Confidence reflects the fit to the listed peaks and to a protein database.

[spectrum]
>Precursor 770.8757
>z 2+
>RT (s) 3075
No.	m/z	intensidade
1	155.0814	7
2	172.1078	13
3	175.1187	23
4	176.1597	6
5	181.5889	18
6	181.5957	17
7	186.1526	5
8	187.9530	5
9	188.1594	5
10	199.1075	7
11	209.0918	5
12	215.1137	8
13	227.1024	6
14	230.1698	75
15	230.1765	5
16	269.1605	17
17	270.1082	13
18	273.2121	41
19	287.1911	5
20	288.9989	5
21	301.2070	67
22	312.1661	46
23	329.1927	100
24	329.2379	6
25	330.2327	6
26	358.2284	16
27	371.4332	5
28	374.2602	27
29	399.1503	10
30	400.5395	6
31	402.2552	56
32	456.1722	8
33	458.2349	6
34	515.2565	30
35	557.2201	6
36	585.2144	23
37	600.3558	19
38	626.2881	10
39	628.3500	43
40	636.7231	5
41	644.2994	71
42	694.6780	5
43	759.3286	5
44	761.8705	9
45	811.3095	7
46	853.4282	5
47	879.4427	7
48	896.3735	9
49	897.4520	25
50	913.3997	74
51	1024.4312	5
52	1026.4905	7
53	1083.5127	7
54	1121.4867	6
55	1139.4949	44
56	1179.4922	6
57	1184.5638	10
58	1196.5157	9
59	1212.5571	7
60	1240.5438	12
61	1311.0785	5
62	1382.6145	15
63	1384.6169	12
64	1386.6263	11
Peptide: (tmt)-ATPEPGDEGEPGR
Conf.: 99%
Modified residues: a TMT 6/10/11-plex tag on the N-terminus; Monoisotopic mass: 1539.7368 Da; Precursor error: +0.0 ppm; Bond coverage: 9 of 12; Neutral mass: 1539.737 Da; Residues the ladder does not order: P3-E4, P5-G6, P11-G12
Fragment annotation: 175.12 = y1 | 329.19 = y3 | 458.23 = y4 | 515.26 = y5 | 644.30 = y6 | 759.33 = y7 | 913.40 = y9 | 1139.49 = y11 | 1240.54 = y12 | 301.21 = b1 | 402.26 = b2 | 628.35 = b4 | 897.45 = b7 | 1026.49 = b8 | 1083.51 = b9 | 1212.56 = b10 | 215.11 = y2-17 | 312.17 = y3-17 | 626.29 = y6-18 | 896.37 = y9-17 | 1024.43 = y10-18 | 1121.49 = y11-18 | 879.44 = b7-18 | 273.21 = a1 | 374.26 = a2 | 600.36 = a4 | 1184.56 = a10 | 761.87 = parent-18(2+) | 155.08 = internal PG | 199.11 = internal TP | 209.09 = internal PE-18 | 227.10 = internal PE | 270.11 = internal PGD | 399.15 = internal EPGD | 456.17 = internal PGDEG | 585.21 = internal PGDEGE | 230.17 = cleaved tag

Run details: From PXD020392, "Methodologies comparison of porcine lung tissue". organism=Sus scrofa domesticus. The sample: material: lung tissue; tmt mix: control and hydrogen sulfide inhalation lung samples; fraction: fraction 4. Proteins were proteolysed with trypsin. Precursors were fragmented using HCD; instrument: Orbitrap Fusion Lumos.